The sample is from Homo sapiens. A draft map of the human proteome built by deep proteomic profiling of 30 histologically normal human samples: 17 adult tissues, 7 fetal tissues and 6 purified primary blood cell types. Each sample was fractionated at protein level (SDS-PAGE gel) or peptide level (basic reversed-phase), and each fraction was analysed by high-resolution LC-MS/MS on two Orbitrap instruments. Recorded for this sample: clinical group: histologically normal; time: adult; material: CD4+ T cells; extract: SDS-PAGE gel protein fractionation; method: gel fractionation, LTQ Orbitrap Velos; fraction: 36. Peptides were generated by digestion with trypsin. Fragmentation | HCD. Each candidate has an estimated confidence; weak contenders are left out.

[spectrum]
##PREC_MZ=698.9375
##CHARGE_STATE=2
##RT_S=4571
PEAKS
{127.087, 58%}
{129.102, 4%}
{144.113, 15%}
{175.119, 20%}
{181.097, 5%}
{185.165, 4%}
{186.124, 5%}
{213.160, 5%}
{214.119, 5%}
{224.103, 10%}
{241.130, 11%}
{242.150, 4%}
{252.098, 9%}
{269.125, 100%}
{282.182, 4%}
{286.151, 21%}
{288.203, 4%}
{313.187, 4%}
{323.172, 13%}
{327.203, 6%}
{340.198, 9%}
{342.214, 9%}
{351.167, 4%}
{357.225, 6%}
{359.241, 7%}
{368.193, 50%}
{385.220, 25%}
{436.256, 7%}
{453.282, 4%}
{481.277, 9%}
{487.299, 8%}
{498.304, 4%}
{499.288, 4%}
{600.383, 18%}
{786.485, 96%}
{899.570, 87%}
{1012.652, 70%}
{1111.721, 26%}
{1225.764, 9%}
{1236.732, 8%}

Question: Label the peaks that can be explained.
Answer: 175.119 y1+ +R | 288.203 y2+ +I | 359.241 y3+ +A | 487.299 y4+ +Q | 600.383 y5+ +L | 786.485 y7+ +SV | 899.570 y8+ +I | 1012.652 y9+ +L | 1111.721 y10+ +V | 1225.764 y11+ +N | 286.151 b2+ +[Carbamyl]-KN | 385.220 b3+ +V | 498.304 b4+ +L | 342.214 y3-NH3+ | 269.125 b2-NH3+ | 368.193 b3-NH3+ | 481.277 b4-NH3+ | 144.113 a1+ | 357.225 a3+ | 185.165 internal VL-CO | 186.124 internal NV-CO | 213.160 internal VL | 214.119 internal NV | 242.150 internal LQ | 313.187 internal LQA | 327.203 internal NVL

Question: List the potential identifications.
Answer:
#1 [Carbamyl]-KNVLISVLQAIR	0.99

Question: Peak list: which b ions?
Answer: b2, b3 and b4.

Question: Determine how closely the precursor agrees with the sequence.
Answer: The calculated m/z is 698.9354, so the error is +3.0 ppm.

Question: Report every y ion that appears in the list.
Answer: y1, y2, y3, y4, y5, y7, y8, y9, y10 and y11.

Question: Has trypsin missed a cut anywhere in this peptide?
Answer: It contains 1, located after K1.